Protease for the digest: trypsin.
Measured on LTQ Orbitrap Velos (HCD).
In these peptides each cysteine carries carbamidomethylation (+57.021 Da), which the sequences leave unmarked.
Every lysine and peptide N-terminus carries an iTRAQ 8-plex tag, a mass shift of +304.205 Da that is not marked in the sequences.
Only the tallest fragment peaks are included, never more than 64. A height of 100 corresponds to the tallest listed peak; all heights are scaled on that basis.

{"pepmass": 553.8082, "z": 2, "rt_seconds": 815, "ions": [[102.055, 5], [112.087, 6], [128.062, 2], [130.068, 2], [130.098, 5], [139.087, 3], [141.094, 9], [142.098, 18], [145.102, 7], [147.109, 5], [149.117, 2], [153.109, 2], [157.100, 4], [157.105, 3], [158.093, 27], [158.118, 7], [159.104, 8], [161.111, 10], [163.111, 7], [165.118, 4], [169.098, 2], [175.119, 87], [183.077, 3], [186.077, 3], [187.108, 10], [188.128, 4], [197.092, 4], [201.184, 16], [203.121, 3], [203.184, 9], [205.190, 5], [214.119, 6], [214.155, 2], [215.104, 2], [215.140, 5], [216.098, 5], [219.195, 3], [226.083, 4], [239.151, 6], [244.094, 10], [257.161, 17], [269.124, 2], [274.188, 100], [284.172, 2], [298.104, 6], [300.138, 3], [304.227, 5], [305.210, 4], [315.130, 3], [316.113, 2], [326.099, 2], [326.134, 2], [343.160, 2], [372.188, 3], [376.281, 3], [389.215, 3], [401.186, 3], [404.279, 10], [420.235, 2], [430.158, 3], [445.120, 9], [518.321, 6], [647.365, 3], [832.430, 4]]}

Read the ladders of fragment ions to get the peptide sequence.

The 2+ precursor ion, m/z 553.8082, has neutral mass 1105.602 Da.

The y series is read from the C-terminus and starts from water plus a proton (19.018):
y1 175.119: +156.101 = R
y2 274.188: +99.069 = V
y3 389.215: +115.027 = D
Mass difference, last y ion to MH+: 717.39 = an unassigned stretch

The b series goes from the N-terminus, and its starting value is a proton (1.007):
b1 404.279: +403.272 = V with the terminal +304.21
b2 518.321: +114.042 = N
b3 647.365: +129.044 = E

Given the precursor mass, the b ion at 647.365 and the y ion at 389.215 break bonds that are 71.04 apart: A

Match = VNEADVR, mass (calc.) = 1105.603 Da.

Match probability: 99%
Fragment assignments: 274.188 [y2], 175.119 [y1], 158.093 [y1-17], 257.161 [y2-17], 187.108 [int DV-28], 244.094 [int NE], 404.279 [b1], 518.321 [b2], 298.104 [int EAD-18], 112.087 [imm(R-17)], 102.055 [imm(E)], 216.098 [int NE-28], 226.083 [int NE-18], 305.210 [tag ion], 157.105 [y1-18], 376.281 [a1], 372.188 [y3-17], 647.365 [b3], 430.158 [int NEAD], 315.130 [int NEA], 389.215 [y3], 316.113 [int EAD], 215.104 [int DV]